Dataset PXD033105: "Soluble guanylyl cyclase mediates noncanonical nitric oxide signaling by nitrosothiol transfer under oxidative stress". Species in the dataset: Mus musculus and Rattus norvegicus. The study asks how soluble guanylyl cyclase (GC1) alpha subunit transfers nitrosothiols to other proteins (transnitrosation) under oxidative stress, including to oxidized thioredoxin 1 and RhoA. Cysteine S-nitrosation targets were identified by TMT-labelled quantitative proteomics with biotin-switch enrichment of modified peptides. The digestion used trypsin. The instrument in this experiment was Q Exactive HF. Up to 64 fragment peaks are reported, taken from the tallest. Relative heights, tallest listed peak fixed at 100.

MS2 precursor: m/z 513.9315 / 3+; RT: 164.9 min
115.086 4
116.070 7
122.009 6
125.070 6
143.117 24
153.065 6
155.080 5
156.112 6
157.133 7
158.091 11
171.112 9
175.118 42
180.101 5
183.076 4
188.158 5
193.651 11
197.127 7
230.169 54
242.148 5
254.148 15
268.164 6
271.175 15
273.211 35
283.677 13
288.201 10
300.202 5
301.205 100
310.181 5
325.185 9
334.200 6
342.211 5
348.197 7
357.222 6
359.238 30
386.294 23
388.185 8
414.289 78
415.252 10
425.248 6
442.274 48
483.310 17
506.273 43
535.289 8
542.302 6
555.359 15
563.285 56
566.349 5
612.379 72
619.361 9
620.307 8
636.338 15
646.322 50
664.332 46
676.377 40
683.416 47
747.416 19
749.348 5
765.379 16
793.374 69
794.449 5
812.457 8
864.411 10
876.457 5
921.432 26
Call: (tmt)-AIC(mmts)TEAGLM(ox)ALR
Assignment confidence: almost certain
Chemical formula: C61[13C]4H115N16[15N]O19S3
Calculated monoisotopic mass: 1538.7822 Da
Bond coverage: 11 of 11
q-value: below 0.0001
Observed mass: 1538.773 Da
Assigned peaks: 143.117 [internal-GL-CO], 158.091 [y1-NH3], 171.112 [internal-GL], 175.118 [y1], 230.169 [tag ion], 242.148 [internal-AGL], 271.175 [y2-NH3], 273.211 [a1], 288.201 [y2], 301.205 [b1], 310.181 [y5(2+)], 342.211 [y3-NH3], 359.238 [y3], 386.294 [a2], 414.289 [b2], 442.274 [y4-CH4SO], 506.273 [y4], 535.289 [a3], 555.359 [y5-CH4SO], 563.285 [b3], 612.379 [y6-CH4SO], 619.361 [y5], 636.338 [a4], 646.322 [b4-H2O], 664.332 [b4], 676.377 [y6], 683.416 [y7-CH4SO], 747.416 [y7], 765.379 [a5], 793.374 [b5], 812.457 [y8-CH4SO], 864.411 [b6], 876.457 [y8], 921.432 [b7]